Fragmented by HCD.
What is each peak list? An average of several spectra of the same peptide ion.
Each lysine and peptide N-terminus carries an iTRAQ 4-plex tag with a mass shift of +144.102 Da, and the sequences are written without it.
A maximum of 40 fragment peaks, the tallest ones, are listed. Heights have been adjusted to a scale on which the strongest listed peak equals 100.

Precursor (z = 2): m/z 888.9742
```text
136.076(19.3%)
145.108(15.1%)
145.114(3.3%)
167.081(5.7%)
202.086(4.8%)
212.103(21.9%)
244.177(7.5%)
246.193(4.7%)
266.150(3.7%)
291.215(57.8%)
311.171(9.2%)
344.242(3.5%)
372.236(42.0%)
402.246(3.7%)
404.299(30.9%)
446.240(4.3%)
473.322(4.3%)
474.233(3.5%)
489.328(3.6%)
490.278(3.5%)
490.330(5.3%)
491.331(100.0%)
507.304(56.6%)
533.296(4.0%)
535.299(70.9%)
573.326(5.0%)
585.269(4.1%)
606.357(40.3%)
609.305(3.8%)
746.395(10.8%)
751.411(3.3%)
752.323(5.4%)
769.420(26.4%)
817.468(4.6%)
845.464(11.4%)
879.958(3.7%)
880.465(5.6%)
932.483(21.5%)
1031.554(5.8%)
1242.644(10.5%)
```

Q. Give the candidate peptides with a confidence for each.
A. VQYPNVYYDSLK (confident, 99%)

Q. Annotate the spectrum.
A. 491.331 is y3 | 535.299 is b3 | 291.215 is y1 | 507.304 is a3 | 372.236 is b2 | 606.357 is y4 | 404.299 is y2 | 769.420 is y5 | 212.103 is int. PN | 932.483 is y6 | 136.076 is Imm-Y | 145.108 is tag ion | 845.464 is b6 | 746.395 is b5 | 1242.644 is y9 | 311.171 is int. PNV | 244.177 is b1 | 1031.554 is y7 | 880.465 is precursor-NH3²⁺ | 752.323 is int. PNVYYD | 817.468 is a6 | 473.322 is y3-H2O | 344.242 is a2 | 474.233 is int. YPNV | 751.411 is y5-H2O

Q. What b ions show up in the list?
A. b1, b2, b3, b5 and b6.

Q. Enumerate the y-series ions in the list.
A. y1, y2, y3, y4, y5, y6, y7 and y9.